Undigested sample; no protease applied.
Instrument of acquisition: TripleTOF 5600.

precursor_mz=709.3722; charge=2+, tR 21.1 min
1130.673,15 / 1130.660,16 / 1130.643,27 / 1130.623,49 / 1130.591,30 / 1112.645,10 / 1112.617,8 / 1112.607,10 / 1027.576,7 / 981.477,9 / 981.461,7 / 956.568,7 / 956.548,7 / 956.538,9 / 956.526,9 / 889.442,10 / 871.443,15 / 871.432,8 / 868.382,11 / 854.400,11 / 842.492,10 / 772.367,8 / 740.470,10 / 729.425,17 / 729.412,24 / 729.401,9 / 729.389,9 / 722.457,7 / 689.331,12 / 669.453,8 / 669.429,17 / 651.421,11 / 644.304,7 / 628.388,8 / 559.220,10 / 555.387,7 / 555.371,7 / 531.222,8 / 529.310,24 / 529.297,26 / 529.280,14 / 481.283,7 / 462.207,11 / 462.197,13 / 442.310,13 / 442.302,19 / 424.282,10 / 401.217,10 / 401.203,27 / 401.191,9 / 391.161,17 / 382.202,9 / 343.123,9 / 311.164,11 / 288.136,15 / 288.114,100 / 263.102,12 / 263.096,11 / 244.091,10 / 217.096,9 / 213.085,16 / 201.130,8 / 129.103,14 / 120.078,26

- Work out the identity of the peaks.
  120.078,Imm-F
213.085,int PD
244.091,int DQ
263.102,b2
288.114,y3
391.161,b3
401.203,y4
442.302,int LTVK
462.197,b4
529.297,y5
559.220,b5-NH3
689.331,b6
729.412,y7
772.367,b7-H2O
842.492,y8
871.432,b8-H2O
889.442,b8
956.538,y9
1027.576,y10
1112.607,b10-H2O
1130.623,b10

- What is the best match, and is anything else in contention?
  #1 FDQANLTVKLPDG (confidence 99%)

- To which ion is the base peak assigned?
  That peak, m/z 288.114, is y3: the last 3 residues (PDG), charge 1+.

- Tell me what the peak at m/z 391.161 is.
  The peak at m/z 391.161 is assigned to b3, which represents the first 3 residues (FDQ), charge 1+.

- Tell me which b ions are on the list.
  b2, b3, b4, b6, b8 and b10.